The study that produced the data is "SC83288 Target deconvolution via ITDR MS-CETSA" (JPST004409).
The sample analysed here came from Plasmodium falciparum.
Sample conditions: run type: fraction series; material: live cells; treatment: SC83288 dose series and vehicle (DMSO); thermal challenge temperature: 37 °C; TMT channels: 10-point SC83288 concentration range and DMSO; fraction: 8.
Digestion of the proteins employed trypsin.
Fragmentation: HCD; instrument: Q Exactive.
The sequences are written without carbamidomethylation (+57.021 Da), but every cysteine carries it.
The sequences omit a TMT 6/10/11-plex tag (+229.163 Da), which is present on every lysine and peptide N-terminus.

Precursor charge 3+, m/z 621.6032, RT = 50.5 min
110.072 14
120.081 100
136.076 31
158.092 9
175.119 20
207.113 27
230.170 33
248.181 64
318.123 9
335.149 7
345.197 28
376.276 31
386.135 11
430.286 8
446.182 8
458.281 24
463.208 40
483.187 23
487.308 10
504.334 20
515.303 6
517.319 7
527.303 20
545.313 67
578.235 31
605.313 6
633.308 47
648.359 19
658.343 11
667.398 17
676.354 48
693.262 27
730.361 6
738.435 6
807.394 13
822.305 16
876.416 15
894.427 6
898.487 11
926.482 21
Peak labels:
- 120.081: imm F
- 545.313: b(3)
- 676.354: b(4)
- 463.208: y(3)
- 230.170: cleaved tag
- 578.235: y(4)
- 345.197: b(1)
- 693.262: y(5)
- 458.281: b(2)
- 175.119: y(1)
- 527.303: b(3)-H2O
- 648.359: a(4)
- 822.305: y(6)
- 876.416: b(6)-H2O
- 807.394: b(5)
- 658.343: b(4)-H2O
- 158.092: y(1)-NH3
- 318.123: y(2)-NH3
- 446.182: y(3)-NH3
- 430.286: a(2)
- 517.319: a(3)
- 335.149: y(2)
- 894.427: b(6)
Best candidate: DISMMSFEN[Deamidated]DQCR, 99%
Calculated mass: 1861.7848 Da; Intensity explained: 62%; Cleavages seen: 12 of 12; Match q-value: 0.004; Protein match: Nuclear transport factor 2 (PF3D7_1412300, Q8ILX1); Location: 36-48; Measured neutral mass: 1861.788 Da; Residues the ladder does not order: none